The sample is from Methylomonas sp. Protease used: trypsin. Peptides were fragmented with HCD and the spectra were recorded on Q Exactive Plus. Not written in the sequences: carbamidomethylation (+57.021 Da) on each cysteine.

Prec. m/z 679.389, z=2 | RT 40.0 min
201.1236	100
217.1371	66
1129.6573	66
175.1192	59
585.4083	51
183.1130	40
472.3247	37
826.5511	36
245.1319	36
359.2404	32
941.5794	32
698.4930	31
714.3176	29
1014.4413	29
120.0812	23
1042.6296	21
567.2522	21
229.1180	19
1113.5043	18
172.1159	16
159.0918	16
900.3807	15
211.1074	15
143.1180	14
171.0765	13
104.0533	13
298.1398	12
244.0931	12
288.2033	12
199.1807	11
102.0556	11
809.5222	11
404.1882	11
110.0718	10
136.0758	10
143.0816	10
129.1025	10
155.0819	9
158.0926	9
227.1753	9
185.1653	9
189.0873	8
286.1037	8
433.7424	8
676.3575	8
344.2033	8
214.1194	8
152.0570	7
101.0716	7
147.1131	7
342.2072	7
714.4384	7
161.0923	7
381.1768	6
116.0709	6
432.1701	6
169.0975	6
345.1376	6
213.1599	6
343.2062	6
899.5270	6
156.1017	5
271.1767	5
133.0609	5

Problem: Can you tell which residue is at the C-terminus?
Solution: R = arginine.

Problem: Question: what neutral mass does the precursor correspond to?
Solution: A neutral mass of 1356.763 Da follows from (m/z − 1.00728) × 2.

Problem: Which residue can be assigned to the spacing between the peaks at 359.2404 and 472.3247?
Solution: The distance between the peaks is 113.0843, which fits the residue mass of leucine or isoleucine (L/I), 113.0841.

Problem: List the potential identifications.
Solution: EVSTDQLLLALR (very high)

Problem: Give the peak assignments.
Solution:
immonium Q: 101.0716
a1: 102.0556
y1-NH3: 158.0926
int(ST-CO): 161.0923
int(ST-H2O): 171.0765
y1: 175.1192
int(ST): 189.0873
int(LL-CO): 199.1807
a2: 201.1236
b2-H2O: 211.1074
int(LL): 227.1753
b2: 229.1180
int(DQ): 244.0931
y2-NH3: 271.1767
y2: 288.2033
b3-H2O: 298.1398
y3: 359.2404
int(STDQ): 432.1701
y4: 472.3247
y5: 585.4083
y6: 698.4930
y7-NH3: 809.5222
y7: 826.5511
y8: 941.5794
y9: 1042.6296
y10: 1129.6573